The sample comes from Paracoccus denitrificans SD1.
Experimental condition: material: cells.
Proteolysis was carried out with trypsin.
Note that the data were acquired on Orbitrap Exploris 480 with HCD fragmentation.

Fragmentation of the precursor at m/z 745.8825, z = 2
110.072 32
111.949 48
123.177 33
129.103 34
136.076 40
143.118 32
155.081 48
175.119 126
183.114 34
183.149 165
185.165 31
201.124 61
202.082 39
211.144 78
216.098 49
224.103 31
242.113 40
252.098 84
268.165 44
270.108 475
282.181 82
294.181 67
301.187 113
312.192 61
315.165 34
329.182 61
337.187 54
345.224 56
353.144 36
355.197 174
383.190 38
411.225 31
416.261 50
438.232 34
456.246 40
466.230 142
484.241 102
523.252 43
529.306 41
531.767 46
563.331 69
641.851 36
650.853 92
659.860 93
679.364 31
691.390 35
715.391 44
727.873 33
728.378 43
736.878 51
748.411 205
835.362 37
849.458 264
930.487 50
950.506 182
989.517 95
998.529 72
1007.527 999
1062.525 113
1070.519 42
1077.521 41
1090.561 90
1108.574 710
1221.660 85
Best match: DGPLTGTTGQFAAVR - secure
Modifications: none
Chemical formula: C64H103N19O22
Theoretical neutral mass: 1489.7525 Da
Share of listed intensity explained: 76%
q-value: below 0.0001
Protein match: Periplasmic glucan biosynthesis protein, MdoG (Pden_4350, A1BA70)
Residues: 405-419
Protein's organism: Paracoccus denitrificans
Neutral mass: 1489.750 Da
Order not fixed by the main ion series: D1-G2, A13-V14
What each peak is: 175.119 is y1, 345.224 is y3, 416.261 is y4, 563.331 is y5, 691.390 is y6, 748.411 is y7, 849.458 is y8, 950.506 is y9, 1007.527 is y10, 1108.574 is y11, 1221.660 is y12, 659.860 is y13(2+), 270.108 is b3, 383.190 is b4, 484.241 is b5, 989.517 is y10-H2O, 1090.561 is y11-H2O, 650.853 is y13-H2O(2+), 679.364 is y14-H2O(2+), 252.098 is b3-H2O, 466.230 is b5-H2O, 523.252 is b6-H2O, 242.113 is a3, 355.197 is a4, 456.246 is a5, 736.878 is parent-H2O(2+), 155.081 is int GP, 183.149 is int PL-CO, 211.144 is int PL, 268.165 is int GPL, 294.181 is int PLT-H2O, 312.192 is int PLT